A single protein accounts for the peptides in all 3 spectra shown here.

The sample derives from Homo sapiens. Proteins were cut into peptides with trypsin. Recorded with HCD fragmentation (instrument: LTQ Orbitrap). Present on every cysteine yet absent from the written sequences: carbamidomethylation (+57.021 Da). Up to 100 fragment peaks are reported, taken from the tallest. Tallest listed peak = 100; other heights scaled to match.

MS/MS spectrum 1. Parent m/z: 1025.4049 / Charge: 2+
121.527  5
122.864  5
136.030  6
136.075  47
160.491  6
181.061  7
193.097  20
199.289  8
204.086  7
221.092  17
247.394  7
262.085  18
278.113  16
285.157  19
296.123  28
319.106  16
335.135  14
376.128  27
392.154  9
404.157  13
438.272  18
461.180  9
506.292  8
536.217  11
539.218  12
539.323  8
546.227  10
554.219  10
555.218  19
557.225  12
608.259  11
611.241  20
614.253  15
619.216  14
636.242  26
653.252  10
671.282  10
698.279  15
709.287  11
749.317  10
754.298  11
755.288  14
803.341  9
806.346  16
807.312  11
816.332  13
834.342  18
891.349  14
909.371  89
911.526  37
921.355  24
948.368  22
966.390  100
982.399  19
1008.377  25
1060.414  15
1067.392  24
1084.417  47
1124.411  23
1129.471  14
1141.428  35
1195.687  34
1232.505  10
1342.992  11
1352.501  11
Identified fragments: y3 +YGG = 296.12; y7 = 554.22; y8 +G = 611.24; y9 +S = 698.28; y10 +G = 755.29; y12 +PG = 909.37; y13 +G = 966.39; y14 +Y = 1129.47; b2 +NM(+15.99) = 262.09; b3 +G = 319.11; b4 +G = 376.13; b6 +PY = 636.24; b9 +GGG = 807.31; b10 +N = 921.36; b11 +Y = 1084.42; b12 +G = 1141.43; y3-H2O = 278.11; y4-H2O = 335.14; y7-H2O = 536.22; y12-H2O = 891.35; y13-H2O = 948.37; b6-NH3 = 619.22; b11-NH3 = 1067.39; b12-NH3 = 1124.41; internal YG-CO = 193.10; internal YG = 221.09; internal GGNY = 392.15; internal PYGGGN = 546.23; Imm-Y = 136.08
Match: NM(+15.99)GGPYGGGNYGPGGSGGSGGYGG
Chance of being right: 99%

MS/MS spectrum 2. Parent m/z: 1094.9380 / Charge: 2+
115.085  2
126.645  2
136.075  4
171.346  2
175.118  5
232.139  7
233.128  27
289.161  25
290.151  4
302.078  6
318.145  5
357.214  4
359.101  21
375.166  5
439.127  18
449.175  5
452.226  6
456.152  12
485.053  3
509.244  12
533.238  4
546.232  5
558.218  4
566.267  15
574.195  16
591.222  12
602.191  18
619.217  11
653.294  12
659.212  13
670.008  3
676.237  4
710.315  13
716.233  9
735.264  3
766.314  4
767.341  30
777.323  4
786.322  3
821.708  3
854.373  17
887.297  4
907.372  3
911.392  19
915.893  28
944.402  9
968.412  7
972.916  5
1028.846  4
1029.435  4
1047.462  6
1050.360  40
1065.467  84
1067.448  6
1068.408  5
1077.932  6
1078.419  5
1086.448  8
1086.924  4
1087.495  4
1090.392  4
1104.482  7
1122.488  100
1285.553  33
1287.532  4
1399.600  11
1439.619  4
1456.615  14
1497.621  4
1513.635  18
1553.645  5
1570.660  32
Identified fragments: y1 +R = 175.12; y2 +G = 232.14; y3 +G = 289.16; y4 +Y = 452.23; y5 +G = 509.24; y6 +G = 566.27; y7 +S = 653.29; y8 +G = 710.32; y9 +G = 767.34; y10 +S = 854.37; y11 +G = 911.39; y12 +G = 968.41; y13 +P = 1065.47; y13++ = 533.24; y14 +G = 1122.49; y15 +Y = 1285.55; y16 +N = 1399.60; y17 +G = 1456.62; y18 +G = 1513.64; y19 +G = 1570.66; y21++ +PY = 915.89; y22++ +G = 944.40; y23++ +G = 972.92; b3 +N(-17.03)M(+15.99)G = 302.08; b4 +G = 359.10; b5 +P = 456.15; b6 +Y = 619.22; b7 +G = 676.24; y13-H2O = 1047.46; y14-H2O = 1104.48; y19-NH3 = 1553.65; y19-NH3++ = 777.32; y21-NH3++ = 907.37; b5-NH3 = 439.13; b6-NH3 = 602.19; b7-NH3 = 659.21; b8-NH3 = 716.23; b10-NH3 = 887.30; b11-NH3 = 1050.36; a6 = 591.22; internal GPY = 318.15; internal GGPY = 375.17; internal PYGGGN = 546.23; Imm-Y = 136.08
Match: N(-17.03)M(+15.99)GGPYGGGNYGPGGSGGSGGYGGR
Chance of being right: 90%

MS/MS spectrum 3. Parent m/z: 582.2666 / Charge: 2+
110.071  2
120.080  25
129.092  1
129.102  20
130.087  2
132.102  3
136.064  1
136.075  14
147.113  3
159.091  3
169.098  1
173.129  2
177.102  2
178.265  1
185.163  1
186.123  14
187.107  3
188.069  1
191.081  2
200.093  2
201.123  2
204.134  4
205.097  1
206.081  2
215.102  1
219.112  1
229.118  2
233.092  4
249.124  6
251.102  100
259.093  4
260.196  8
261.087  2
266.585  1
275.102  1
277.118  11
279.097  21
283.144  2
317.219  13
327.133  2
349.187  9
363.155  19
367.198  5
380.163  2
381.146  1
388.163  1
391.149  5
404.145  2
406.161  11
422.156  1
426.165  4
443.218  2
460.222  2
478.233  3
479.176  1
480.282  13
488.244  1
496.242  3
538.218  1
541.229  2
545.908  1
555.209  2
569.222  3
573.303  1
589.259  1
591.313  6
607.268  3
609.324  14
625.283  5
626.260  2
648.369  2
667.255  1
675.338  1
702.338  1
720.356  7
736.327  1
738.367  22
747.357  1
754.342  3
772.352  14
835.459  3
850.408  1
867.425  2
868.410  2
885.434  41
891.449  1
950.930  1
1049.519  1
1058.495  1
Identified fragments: y1 +I = 132.10; y2 +K = 260.20; y3 +G = 317.22; y4 +Y = 480.28; y5 +E = 609.32; y6 +E = 738.37; y7 +F = 885.43; y7++ = 443.22; b2 +DY = 279.10; b3 +F = 426.17; b4 +E = 555.21; y5-H2O = 591.31; y6-H2O = 720.36; y7-H2O = 867.43; y7-NH3 = 868.41; b2-H2O = 261.09; a2 = 251.10; internal GK = 186.12; internal FE-CO = 249.12; internal EE = 259.09; internal FE = 277.12; internal YGK = 349.19; internal EEY-H2O = 404.15; internal FEE = 406.16; internal EEY = 422.16; internal EYGK = 478.23; internal EEYG = 479.18; internal YFEE = 569.22; Imm-F = 120.08; Imm-Y = 136.08
Match: DYFEEYGKI
Chance of being right: 99%

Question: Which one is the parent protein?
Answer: Heterogeneous nuclear ribonucleoproteins A2/B1 (HNRNPA2B1, P22626).

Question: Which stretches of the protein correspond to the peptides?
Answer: DYFEEYGKI (130-138), NMGGPYGGGNYGPGGSGGSGGYGG (326-349), NMGGPYGGGNYGPGGSGGSGGYGGR (326-350).

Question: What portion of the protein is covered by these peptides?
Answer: 34/353 residues (10%).